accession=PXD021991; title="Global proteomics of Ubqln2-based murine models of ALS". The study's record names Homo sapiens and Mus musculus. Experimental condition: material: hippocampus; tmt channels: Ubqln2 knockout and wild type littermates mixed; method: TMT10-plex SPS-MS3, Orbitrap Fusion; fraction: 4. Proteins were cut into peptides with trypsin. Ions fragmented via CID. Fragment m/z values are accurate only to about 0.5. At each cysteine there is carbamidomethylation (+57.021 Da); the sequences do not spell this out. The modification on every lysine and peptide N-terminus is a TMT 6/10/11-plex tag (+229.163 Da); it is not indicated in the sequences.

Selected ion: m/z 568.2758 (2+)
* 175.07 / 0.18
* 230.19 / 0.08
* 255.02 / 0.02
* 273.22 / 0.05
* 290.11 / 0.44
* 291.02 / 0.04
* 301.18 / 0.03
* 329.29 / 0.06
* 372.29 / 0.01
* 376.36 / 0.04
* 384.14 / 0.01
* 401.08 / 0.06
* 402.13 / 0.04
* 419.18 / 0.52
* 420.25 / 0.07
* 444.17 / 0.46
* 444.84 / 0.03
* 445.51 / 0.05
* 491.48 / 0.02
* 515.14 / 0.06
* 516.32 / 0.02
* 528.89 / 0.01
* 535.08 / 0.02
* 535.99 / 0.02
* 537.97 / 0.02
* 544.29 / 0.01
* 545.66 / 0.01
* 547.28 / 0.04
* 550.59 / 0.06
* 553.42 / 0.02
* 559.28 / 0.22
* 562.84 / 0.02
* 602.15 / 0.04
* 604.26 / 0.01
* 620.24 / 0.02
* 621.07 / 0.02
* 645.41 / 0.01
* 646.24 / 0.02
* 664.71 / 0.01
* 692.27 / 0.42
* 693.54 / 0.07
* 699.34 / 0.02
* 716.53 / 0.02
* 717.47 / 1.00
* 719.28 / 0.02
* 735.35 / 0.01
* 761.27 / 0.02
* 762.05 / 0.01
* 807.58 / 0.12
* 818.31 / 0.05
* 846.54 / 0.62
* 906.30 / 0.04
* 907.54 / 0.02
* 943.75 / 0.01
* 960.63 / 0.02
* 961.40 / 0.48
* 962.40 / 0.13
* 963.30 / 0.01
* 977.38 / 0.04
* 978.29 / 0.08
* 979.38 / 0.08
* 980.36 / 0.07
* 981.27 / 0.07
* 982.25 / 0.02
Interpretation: VDASDEDR (prob. 0.99)
Matched intensity: 79%; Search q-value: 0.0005; Source protein: Synaptojanin-1 (Synj1, Q8CHC4); Observed mass: 1134.537 Da; Order not fixed by the main ion series: none
Marked peaks:
mz,ion
175.07,y1
290.11,y2
419.18,y3
692.27,y6
807.58,y7
329.29,b1
444.17,b2
515.14,b3
602.15,b4
717.47,b5
846.54,b6
961.40,b7
273.22,y2-NH3
401.08,y3-H2O
699.34,b5-H2O
301.18,a1
559.28,p-H2O++
420.25,y3 M+1
962.40,b7 M+1